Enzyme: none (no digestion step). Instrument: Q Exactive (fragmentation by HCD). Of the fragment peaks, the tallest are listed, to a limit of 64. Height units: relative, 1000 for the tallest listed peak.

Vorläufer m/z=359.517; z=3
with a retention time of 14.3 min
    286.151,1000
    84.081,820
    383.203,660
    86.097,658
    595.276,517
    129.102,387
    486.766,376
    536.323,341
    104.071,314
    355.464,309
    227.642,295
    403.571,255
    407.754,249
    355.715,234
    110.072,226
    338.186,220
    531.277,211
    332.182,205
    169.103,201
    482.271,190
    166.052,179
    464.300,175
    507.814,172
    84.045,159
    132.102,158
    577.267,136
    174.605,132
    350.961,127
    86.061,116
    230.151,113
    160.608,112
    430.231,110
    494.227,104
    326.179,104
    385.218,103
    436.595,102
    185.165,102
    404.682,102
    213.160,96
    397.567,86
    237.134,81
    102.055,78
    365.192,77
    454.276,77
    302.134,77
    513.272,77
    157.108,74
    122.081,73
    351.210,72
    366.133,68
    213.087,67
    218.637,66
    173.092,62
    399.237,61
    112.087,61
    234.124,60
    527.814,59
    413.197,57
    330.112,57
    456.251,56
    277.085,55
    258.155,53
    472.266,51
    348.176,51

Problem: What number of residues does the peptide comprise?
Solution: 9 residues.

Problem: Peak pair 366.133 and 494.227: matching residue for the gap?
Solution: A gap of 128.094 fits lysine (K), residue mass 128.095.

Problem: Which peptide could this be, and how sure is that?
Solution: REPVTKAEM[+15.9949] (0.99)

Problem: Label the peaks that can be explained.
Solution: 166.052 y1 | 366.133 y3 | 494.227 y4 | 595.276 y5 | 286.151 b2 | 383.203 b3 | 482.271 b4 | 456.251 b8^2+ | 277.085 y2-H2O | 302.134 y3-CH4SO | 430.231 y4-CH4SO | 531.277 y5-CH4SO | 577.267 y5-H2O | 365.192 b3-H2O | 258.155 a2 | 454.276 a4 | 338.186 prec-CH4SO^3+ | 84.045 imm. E-H2O | 84.081 imm. K-NH3 | 102.055 imm. E | 112.087 imm. R-NH3

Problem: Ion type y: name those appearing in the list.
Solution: y1, y3, y4 and y5.